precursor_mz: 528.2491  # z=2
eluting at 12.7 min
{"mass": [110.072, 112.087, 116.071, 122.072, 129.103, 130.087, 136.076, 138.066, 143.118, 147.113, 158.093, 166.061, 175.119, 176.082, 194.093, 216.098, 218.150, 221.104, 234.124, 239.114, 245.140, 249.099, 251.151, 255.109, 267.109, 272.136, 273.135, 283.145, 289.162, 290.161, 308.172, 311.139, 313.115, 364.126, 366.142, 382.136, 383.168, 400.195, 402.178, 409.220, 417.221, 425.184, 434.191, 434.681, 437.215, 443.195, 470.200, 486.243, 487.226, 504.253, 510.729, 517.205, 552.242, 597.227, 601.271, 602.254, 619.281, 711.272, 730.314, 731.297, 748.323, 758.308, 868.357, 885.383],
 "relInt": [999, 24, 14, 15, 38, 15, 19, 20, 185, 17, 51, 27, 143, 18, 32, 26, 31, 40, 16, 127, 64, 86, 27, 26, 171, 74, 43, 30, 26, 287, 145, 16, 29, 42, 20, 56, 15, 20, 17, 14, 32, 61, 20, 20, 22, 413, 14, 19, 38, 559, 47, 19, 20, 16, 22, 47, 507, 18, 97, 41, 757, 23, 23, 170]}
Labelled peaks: 175.119 is y1+ +R, 289.162 is y2+ +N, 417.221 is y3+ +Q, 504.253 is y4+ +S, 619.281 is y5+ +D, 748.323 is y6+ +E, 885.383 is y7+ +H, 443.195 is y7++, 308.172 is b3+ +GIH, 437.215 is b4+ +E, 552.242 is b5+ +D, 158.093 is y1-NH3+, 272.136 is y2-NH3+, 400.195 is y3-NH3+, 486.243 is y4-H2O+, 487.226 is y4-NH3+, 601.271 is y5-H2O+, 602.254 is y5-NH3+, 730.314 is y6-H2O+, 731.297 is y6-NH3+, 868.357 is y7-NH3+, 434.191 is y7-H2O++, 434.681 is y7-NH3++, 290.161 is b3-H2O+, 311.139 is b6-H2O++, 143.118 is a2+, 409.220 is a4+, 216.098 is int SQ, 239.114 is int HE-CO, 249.099 is int HE-H2O, 251.151 is int IH, 267.109 is int HE, 364.126 is int HED-H2O, 382.136 is int HED, 110.072 is imm H, 112.087 is imm R-NH3
Hits:
  GIHEDSQNR (99%)
Mods: none
Calculated monoisotopic mass: 1054.4792 Da
Intensity explained: 88%
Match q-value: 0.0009
Species: Mus musculus
Neutral mass: 1054.484 Da
Peptide ends: one end was not made by the enzyme
Order not shown by the fragments: G1-I2

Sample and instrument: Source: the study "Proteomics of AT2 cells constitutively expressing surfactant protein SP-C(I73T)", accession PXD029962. Sample species: Mus musculus. The sample: strain: C57BL/6J; material: isolated lung alveolar type 2 cells; genotype: wild type (WT/CreERT). Peptides were generated by digestion with trypsin. Instrument: Q Exactive HF (fragmentation by HCD).